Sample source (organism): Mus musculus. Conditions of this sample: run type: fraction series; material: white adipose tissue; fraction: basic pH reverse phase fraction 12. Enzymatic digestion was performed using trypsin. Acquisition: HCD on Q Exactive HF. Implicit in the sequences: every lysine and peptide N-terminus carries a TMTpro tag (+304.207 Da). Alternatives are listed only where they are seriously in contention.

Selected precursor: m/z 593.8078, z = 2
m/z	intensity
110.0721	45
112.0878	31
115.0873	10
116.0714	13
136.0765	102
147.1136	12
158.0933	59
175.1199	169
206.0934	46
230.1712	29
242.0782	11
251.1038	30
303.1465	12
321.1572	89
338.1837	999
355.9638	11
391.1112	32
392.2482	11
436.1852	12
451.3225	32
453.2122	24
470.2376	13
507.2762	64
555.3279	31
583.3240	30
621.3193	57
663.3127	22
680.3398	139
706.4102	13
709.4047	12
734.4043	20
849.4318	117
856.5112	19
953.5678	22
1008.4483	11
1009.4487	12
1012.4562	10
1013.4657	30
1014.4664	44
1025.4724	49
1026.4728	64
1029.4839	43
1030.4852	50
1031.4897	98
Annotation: imm(R-NH3) = 112.0878; imm(Y) = 136.0765; y1-NH3+ = 158.0933; y1+ = 175.1199; y2-NH3+ = 321.1572; y2+ = 338.1837; b1+ = 392.2482; y3-NH3+ = 436.1852; y3+ = 453.2122; b2+ = 507.2762; b3+ = 621.3193; y5-NH3+ = 663.3127; y5+ = 680.3398; a4+ = 706.4102; b4+ = 734.4043; b5+ = 849.4318
Peptide: SDNLDYR (99%)
Mods: only the fixed ones; Mass error: +5.0 ppm; Backbone bonds with an ion: 6 of 6; Species: Mus musculus; Precursor neutral mass: 1185.601 Da